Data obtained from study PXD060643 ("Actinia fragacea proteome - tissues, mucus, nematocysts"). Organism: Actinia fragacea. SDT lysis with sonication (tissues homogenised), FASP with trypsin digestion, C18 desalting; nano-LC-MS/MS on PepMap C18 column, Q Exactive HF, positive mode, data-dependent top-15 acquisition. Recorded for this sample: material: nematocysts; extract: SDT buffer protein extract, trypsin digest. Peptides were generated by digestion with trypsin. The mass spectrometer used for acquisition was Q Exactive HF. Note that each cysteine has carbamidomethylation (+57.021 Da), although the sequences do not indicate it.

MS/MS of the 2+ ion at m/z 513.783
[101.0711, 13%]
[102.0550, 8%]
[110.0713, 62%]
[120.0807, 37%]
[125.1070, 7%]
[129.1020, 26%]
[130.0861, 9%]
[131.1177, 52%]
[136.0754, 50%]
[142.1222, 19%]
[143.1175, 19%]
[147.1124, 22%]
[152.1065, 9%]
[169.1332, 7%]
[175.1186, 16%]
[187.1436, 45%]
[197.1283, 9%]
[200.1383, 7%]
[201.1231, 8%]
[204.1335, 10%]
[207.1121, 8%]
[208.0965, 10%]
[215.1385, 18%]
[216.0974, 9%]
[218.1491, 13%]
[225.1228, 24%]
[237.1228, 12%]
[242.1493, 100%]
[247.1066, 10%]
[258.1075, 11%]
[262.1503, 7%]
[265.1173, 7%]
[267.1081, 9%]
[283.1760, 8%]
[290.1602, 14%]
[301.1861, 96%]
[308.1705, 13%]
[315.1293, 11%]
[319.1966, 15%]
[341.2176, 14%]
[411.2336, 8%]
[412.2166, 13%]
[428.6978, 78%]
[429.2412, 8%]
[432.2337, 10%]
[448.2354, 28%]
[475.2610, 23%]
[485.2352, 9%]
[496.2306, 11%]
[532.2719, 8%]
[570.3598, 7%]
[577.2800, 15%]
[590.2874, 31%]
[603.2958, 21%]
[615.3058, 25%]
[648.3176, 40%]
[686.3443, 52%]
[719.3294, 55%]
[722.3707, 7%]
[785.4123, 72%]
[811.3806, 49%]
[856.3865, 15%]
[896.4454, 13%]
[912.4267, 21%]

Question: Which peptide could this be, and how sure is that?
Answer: LQVAGEQPGK
Confidence: high

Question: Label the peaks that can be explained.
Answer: 101.0711 is imm(Q) | 102.0550 is imm(E) | 129.1020 is y1-18 | 130.0861 is y1-17 | 147.1124 is y1 | 204.1335 is y2 | 225.1228 is b2-17 | 242.1493 is b2 | 258.1075 is internal-AGE | 283.1760 is y3-18 | 301.1861 is y3 | 315.1293 is internal-GEQ | 341.2176 is b3 | 411.2336 is y4-18 | 412.2166 is y4-17 | 429.2412 is y4 | 448.2354 is y9-18^2 | 615.3058 is y6 | 686.3443 is y7 | 785.4123 is y8 | 896.4454 is y9-17

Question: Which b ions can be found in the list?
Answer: b2 and b3.

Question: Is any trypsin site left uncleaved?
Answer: No, none.

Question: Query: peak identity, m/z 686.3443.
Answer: Identity of m/z 686.3443: y7 - the last 7 residues (AGEQPGK), charge 1+.